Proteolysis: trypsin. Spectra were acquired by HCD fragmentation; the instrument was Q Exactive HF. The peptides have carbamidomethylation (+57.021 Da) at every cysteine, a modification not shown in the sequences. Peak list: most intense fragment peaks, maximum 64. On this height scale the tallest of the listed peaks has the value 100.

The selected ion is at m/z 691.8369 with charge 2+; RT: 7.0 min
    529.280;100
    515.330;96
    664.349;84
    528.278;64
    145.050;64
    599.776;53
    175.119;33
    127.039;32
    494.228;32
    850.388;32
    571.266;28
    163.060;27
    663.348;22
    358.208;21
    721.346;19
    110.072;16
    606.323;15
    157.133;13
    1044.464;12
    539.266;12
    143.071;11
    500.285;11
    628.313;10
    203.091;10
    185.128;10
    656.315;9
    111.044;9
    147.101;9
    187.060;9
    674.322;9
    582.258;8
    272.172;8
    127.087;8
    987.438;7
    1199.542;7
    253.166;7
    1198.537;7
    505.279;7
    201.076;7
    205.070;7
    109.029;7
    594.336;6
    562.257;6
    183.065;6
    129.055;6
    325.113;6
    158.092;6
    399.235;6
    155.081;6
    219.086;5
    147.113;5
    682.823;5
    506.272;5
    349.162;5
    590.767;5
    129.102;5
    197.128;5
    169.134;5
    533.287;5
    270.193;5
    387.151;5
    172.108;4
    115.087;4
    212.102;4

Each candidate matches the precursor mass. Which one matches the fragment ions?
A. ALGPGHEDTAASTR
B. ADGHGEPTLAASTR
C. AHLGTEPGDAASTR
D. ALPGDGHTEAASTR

ALGPGHEDTAASTR (A).

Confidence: almost certain
Fragment annotation: 110.072 Imm-H | 157.133 a2 | 158.092 y1-17 | 175.119 y1 | 185.128 b2 | 212.102 int GPG | 349.162 int GPGH | 494.228 y9^2+ | 505.279 y5 | 533.287 b6 | 562.257 y11-18^2+ | 571.266 y11^2+ | 590.767 y12-18^2+ | 599.776 y12^2+ | 606.323 y6 | 656.315 y13^2+ | 682.823 precursor-18^2+ | 721.346 y7 | 850.388 y8 | 987.438 y9 | 1044.464 y10 | 1198.537 y12 | 1199.542 y12 M+1